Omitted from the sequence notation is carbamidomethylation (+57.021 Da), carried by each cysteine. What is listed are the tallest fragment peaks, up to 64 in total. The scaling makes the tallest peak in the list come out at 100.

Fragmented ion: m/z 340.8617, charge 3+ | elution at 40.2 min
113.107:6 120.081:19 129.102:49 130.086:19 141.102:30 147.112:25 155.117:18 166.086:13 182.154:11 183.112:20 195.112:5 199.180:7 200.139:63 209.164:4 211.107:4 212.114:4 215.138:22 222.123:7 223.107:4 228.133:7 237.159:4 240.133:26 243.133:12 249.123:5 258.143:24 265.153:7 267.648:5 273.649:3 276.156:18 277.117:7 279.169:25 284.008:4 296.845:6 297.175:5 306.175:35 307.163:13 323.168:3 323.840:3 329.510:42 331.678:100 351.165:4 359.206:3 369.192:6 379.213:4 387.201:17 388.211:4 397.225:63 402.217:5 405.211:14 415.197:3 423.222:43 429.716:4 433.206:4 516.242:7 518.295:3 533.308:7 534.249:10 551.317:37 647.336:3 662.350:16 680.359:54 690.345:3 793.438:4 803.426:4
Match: NIIQ[Deamidated]KFEK, near certain, 99%
Modifications: deamidation on Q4 | Elemental formula: C47H77N11O14 | Calculated monoisotopic mass: 1019.5651 Da | Explained intensity: 63% | Bond coverage: 6 of 7 | Measured neutral mass: 1019.563 Da | Order not shown by the fragments: N1-I2
Marked peaks: y_5-H2O++ = 331.678, a_2+ = 200.139, y_6++ = 397.225, y_5+ = 680.359, y_1-H2O+ = 129.102, y_3+ = 423.222, y_4+ = 551.317, y_1+ = 147.112, y_2-H2O+ = 258.143, internal IQ[Deamidated]-CO = 215.138, Imm-F = 120.081, y_1-NH3+ = 130.086, y_2+ = 276.156, y_5-H2O+ = 662.350, y_3-H2O+ = 405.211, internal IQ[Deamidated] = 243.133, b_2+ = 228.133, internal FE = 277.117, y_4-H2O+ = 533.308, y_6+++ = 265.153, y_4-NH3++ = 267.648, internal FE-CO = 249.123, y_3++ = 212.114, y_6+ = 793.438, b_2-NH3+ = 211.107, internal IQ[Deamidated]KF = 518.295

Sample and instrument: Sample organism: Homo sapiens. The protease used was trypsin. Fragmentation mode: HCD.